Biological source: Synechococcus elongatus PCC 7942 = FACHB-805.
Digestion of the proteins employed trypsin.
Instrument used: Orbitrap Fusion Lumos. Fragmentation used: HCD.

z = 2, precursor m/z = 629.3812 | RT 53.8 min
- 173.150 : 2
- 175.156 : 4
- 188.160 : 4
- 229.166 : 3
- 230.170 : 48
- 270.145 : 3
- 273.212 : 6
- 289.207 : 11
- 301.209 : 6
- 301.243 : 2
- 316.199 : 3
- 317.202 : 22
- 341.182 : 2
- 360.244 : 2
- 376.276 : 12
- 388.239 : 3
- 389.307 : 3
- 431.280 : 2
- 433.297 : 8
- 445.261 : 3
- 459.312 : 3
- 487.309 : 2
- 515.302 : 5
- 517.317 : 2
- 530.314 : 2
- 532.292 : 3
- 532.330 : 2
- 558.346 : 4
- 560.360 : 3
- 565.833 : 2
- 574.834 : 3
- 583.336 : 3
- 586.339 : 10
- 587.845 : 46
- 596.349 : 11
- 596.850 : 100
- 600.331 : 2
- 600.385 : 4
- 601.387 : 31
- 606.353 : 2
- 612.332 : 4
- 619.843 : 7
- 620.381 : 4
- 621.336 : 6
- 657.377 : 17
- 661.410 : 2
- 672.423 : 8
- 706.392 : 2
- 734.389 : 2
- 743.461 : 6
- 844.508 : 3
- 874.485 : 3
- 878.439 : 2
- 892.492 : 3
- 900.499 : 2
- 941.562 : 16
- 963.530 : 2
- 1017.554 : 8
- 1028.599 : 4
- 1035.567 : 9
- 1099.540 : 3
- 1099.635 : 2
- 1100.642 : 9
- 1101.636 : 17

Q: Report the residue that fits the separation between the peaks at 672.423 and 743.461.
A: Gap: 71.038 | Match: alanine (A) | Residue mass: 71.037

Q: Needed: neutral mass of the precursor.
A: 1256.748 Da, where the mass equals 2 times (m/z − 1.00728).

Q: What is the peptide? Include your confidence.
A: [TMT6plex]-SPTAAPQK[TMT6plex] (prob. 99%)

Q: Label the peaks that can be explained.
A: y1+ = 376.28, y3+ = 601.39, y4+ = 672.42, y5+ = 743.46, y6+ = 844.51, y7+ = 941.56, b1+ = 317.20, b3+ = 515.30, b4+ = 586.34, b5+ = 657.38, a1+ = 289.21, a3+ = 487.31, a4+ = 558.35, precursor-H2O++ = 620.38, internal-PTA = 270.15, internal-PTAA = 341.18, tag ion = 230.17

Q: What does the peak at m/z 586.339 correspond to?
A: m/z 586.339 is due to b4+, that is, the first 4 residues (SPTA), charge 1+.

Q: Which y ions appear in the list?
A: y1, y3, y4, y5, y6 and y7.

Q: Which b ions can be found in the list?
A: b1, b3, b4 and b5.

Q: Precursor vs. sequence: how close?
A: Theoretical m/z 629.3820; mass error -1.3 ppm.